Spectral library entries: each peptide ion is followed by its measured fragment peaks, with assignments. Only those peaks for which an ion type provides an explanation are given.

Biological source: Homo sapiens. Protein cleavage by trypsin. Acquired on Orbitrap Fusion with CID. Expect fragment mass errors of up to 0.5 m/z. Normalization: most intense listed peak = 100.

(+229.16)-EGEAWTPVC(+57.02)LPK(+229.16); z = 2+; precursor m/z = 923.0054
376.3[35] <y1>
473.3[100] <y2>
474.3[43] <y2 M+1>
545.3[42] <b3>
586.3[60] <y3>
587.3[27] <y3 M+1>
616.3[28] <b4>
802.2[42] <b5>
942.3[63] <y6>
Probability: 0.99